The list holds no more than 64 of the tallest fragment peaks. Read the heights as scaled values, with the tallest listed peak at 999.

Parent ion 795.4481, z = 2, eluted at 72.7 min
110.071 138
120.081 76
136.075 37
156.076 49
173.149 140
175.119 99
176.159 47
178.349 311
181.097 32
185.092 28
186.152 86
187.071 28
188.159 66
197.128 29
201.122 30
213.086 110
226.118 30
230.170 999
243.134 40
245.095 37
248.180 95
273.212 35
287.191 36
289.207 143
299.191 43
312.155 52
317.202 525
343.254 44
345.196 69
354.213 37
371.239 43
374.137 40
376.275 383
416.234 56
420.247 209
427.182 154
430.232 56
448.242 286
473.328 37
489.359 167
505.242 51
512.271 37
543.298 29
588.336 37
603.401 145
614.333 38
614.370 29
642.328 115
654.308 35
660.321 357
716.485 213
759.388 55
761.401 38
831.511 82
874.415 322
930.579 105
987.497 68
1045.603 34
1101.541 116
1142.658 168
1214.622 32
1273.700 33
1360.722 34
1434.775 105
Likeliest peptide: (+229.16)-SMPDVDLNLK(+229.16)
Posterior probability: 0.50
Could also be: (+229.16)-SMPDVDLNIK(+229.16) (0.50)
The I/L forms fit the peaks equally well.
Precursor neutral mass: 1588.882 Da
Peaks accounted for (best match): 376.275 (y1), 489.359 (y2), 603.401 (y3), 716.485 (y4), 831.511 (y5), 930.579 (y6), 1045.603 (y7), 1142.658 (y8), 1273.700 (y9), 317.202 (b1), 448.242 (b2), 660.321 (b4), 759.388 (b5), 874.415 (b6), 987.497 (b7), 1101.541 (b8), 1214.622 (b9), 430.232 (b2-H2O), 289.207 (a1), 420.247 (a2), 185.092 (int. PD-CO), 213.086 (int. PD), 312.155 (int. PDV), 427.182 (int. PDVD), 654.308 (int. PDVDLN), 230.170 (whole tag)

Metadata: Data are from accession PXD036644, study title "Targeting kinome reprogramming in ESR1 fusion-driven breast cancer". Organisms in this study: Homo sapiens and Mus musculus. Sample details: material: patient-derived xenograft tumor; clinical group: ER-positive breast cancer; fraction: 04. Digestion enzyme: trypsin. Note that the data were acquired on LTQ Orbitrap with HCD fragmentation.